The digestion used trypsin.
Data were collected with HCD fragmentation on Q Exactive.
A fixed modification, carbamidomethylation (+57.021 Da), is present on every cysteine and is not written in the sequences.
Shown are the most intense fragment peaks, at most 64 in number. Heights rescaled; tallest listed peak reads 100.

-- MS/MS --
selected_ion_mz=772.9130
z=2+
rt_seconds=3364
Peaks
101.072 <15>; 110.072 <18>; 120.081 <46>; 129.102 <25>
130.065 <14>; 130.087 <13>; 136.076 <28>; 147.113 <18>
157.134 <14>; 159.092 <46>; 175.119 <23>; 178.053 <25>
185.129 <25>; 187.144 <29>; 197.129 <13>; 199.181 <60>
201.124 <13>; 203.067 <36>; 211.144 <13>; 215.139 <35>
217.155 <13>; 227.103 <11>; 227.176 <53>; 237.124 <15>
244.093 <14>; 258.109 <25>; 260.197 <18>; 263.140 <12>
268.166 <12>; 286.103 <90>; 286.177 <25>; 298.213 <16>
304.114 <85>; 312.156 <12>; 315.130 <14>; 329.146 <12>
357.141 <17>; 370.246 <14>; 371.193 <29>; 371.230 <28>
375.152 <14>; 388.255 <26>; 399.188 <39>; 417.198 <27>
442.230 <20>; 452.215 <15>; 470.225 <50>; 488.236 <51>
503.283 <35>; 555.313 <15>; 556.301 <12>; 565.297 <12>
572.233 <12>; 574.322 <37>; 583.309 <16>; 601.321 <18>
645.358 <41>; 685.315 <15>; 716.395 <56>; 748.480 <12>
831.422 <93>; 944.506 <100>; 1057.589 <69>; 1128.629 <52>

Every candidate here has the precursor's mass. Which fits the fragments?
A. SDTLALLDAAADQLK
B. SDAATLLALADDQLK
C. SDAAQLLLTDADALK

SDTLALLDAAADQLK (A).

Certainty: 99%
Interpreted peaks: 147.113 [y1], 260.197 [y2], 388.255 [y3], 503.283 [y4], 574.322 [y5], 645.358 [y6], 716.395 [y7], 831.422 [y8], 944.506 [y9], 1057.589 [y10], 1128.629 [y11], 203.067 [b2], 304.114 [b3], 417.198 [b4], 488.236 [b5], 601.321 [b6], 129.102 [y1-H2O], 130.087 [y1-NH3], 370.246 [y3-H2O], 371.230 [y3-NH3], 286.103 [b3-H2O], 399.188 [b4-H2O], 470.225 [b5-H2O], 583.309 [b6-H2O], 157.134 [int LA-CO], 185.129 [int LA], 187.144 [int TL-CO], 197.129 [int TL-H2O], 199.181 [int LL-CO], 215.139 [int TL], 227.176 [int LL], 244.093 [int DQ], 258.109 [int DAA], 268.166 [int TLA-H2O], 286.177 [int TLA], 298.213 [int LAL], 315.130 [int ADQ], 329.146 [int DAAA], 371.193 [int LDAA], 101.072 [Imm-Q]